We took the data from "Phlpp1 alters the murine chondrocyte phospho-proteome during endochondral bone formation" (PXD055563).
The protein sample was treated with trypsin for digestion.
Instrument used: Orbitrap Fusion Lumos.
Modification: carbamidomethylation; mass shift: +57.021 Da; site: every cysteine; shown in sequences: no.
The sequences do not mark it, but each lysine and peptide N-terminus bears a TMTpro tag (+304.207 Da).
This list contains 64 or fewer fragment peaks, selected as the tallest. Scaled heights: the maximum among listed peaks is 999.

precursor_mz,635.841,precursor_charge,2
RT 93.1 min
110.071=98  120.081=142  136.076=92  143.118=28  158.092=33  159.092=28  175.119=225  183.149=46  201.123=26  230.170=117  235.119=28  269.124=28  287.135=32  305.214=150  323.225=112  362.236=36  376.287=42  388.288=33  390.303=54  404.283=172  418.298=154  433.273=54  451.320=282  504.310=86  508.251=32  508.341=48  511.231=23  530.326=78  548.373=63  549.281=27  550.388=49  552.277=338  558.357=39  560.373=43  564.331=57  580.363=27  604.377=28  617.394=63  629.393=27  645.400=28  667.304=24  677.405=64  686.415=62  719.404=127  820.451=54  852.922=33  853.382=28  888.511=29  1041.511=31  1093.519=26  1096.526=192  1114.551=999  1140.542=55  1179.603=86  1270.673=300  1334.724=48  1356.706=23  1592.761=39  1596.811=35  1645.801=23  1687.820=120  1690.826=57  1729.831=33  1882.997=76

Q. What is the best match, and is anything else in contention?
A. LWDTFER (prob. 0.99)

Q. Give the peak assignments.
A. 175.119: y1; 552.277: y4; 667.304: y5; 853.382: y6; 418.298: b1; 604.377: b2; 719.404: b3; 820.451: b4; 158.092: y1-NH3; 287.135: y2-NH3; 390.303: a1; 1270.673: prec; 120.081: imm. F; 159.092: imm. W; 305.214: whole tag